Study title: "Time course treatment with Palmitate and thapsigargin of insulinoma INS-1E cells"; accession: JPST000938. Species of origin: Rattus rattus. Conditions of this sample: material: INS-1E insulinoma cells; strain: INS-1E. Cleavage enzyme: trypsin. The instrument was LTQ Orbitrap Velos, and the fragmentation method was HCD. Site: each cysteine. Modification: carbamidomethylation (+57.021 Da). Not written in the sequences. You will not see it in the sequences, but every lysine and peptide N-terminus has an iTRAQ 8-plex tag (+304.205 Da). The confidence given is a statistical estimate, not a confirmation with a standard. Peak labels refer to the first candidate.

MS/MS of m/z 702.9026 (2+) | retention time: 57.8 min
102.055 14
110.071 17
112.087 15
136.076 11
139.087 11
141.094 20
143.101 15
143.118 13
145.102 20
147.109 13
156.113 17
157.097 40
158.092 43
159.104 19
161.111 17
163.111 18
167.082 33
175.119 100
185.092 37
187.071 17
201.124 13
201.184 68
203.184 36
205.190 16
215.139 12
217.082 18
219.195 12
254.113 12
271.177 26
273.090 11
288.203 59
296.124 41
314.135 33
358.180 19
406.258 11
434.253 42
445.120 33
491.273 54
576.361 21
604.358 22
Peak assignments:
m/z 102.055: Imm-E
m/z 112.087: Imm-R-NH3
m/z 158.092: y1-NH3
m/z 175.119: y1
m/z 271.177: y2-NH3
m/z 288.203: y2
m/z 296.124: PSE-H2O internal
m/z 314.135: PSE internal
m/z 406.258: a1
m/z 434.253: b1
m/z 491.273: b2
m/z 576.361: a3
m/z 604.358: b3
Assignment: EGILSPSELR
Estimated probability: 0.99
PTMs: only the fixed ones; Calculated monoisotopic mass: 1403.7927 Da; Precursor error: -1.5 ppm; Share of listed intensity explained: 46%; Observed mass: 1403.791 Da; Order taken from the database: L4-E8